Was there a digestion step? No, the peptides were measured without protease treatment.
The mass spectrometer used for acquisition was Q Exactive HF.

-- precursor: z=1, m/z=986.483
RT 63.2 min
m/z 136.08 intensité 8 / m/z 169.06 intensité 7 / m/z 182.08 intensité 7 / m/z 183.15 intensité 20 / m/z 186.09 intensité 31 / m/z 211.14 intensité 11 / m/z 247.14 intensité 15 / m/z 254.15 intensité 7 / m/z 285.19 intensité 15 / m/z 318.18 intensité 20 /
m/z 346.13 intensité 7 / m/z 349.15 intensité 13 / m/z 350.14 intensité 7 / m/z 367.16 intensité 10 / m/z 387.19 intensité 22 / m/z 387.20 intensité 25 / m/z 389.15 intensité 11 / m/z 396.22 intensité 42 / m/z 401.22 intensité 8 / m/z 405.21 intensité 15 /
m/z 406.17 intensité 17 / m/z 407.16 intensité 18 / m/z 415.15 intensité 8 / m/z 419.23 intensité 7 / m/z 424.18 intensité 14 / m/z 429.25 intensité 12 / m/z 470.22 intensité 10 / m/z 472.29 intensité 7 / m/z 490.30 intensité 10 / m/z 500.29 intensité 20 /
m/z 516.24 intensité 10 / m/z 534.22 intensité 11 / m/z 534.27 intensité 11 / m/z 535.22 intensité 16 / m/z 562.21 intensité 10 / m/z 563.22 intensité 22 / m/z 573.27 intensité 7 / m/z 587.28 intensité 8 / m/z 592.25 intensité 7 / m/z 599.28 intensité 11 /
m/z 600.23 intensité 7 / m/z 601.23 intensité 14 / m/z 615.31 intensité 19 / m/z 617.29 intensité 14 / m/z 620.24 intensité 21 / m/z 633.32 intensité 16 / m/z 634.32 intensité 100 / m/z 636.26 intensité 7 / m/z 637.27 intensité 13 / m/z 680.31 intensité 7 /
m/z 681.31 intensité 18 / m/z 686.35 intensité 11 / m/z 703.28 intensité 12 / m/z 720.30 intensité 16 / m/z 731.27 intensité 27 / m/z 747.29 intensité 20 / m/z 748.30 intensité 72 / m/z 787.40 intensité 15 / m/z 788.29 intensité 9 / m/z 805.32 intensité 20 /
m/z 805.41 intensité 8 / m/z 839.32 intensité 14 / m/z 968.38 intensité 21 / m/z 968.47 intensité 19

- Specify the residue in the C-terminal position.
  Tyrosine (Y)

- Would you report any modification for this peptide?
  Negative.

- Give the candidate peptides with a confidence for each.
  FVASIDATY
Confidence: 0.99

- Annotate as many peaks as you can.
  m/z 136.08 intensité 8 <imm(Y)> / m/z 169.06 intensité 7 <?> / m/z 182.08 intensité 7 <y1> / m/z 183.15 intensité 20 <?> / m/z 186.09 intensité 31 <?> / m/z 211.14 intensité 11 <?> / m/z 247.14 intensité 15 <b2> / m/z 254.15 intensité 7 <?> / m/z 285.19 intensité 15 <?> / m/z 318.18 intensité 20 <b3> /
m/z 346.13 intensité 7 <?> / m/z 349.15 intensité 13 <?> / m/z 350.14 intensité 7 <?> / m/z 367.16 intensité 10 <?> / m/z 387.19 intensité 22 <?> / m/z 387.20 intensité 25 <b4-H2O> / m/z 389.15 intensité 11 <?> / m/z 396.22 intensité 42 <?> / m/z 401.22 intensité 8 <?> / m/z 405.21 intensité 15 <b4> /
m/z 406.17 intensité 17 <?> / m/z 407.16 intensité 18 <?> / m/z 415.15 intensité 8 <?> / m/z 419.23 intensité 7 <?> / m/z 424.18 intensité 14 <?> / m/z 429.25 intensité 12 <?> / m/z 470.22 intensité 10 <?> / m/z 472.29 intensité 7 <?> / m/z 490.30 intensité 10 <?> / m/z 500.29 intensité 20 <b5-H2O> /
m/z 516.24 intensité 10 <?> / m/z 534.22 intensité 11 <?> / m/z 534.27 intensité 11 <?> / m/z 535.22 intensité 16 <?> / m/z 562.21 intensité 10 <?> / m/z 563.22 intensité 22 <?> / m/z 573.27 intensité 7 <?> / m/z 587.28 intensité 8 <?> / m/z 592.25 intensité 7 <?> / m/z 599.28 intensité 11 <?> /
m/z 600.23 intensité 7 <?> / m/z 601.23 intensité 14 <?> / m/z 615.31 intensité 19 <b6-H2O> / m/z 617.29 intensité 14 <?> / m/z 620.24 intensité 21 <?> / m/z 633.32 intensité 16 <b6> / m/z 634.32 intensité 100 <?> / m/z 636.26 intensité 7 <?> / m/z 637.27 intensité 13 <?> / m/z 680.31 intensité 7 <?> /
m/z 681.31 intensité 18 <?> / m/z 686.35 intensité 11 <b7-H2O> / m/z 703.28 intensité 12 <?> / m/z 720.30 intensité 16 <?> / m/z 731.27 intensité 27 <?> / m/z 747.29 intensité 20 <?> / m/z 748.30 intensité 72 <?> / m/z 787.40 intensité 15 <b8-H2O> / m/z 788.29 intensité 9 <?> / m/z 805.32 intensité 20 <?> /
m/z 805.41 intensité 8 <b8> / m/z 839.32 intensité 14 <?> / m/z 968.38 intensité 21 <?> / m/z 968.47 intensité 19 <prec-H2O>

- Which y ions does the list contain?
  y1.

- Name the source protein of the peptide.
  DNA replication licensing factor MCM3 (MCM3, P25205, Homo sapiens), residues 83 to 91.

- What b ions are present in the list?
  b2, b3, b4, b6 and b8.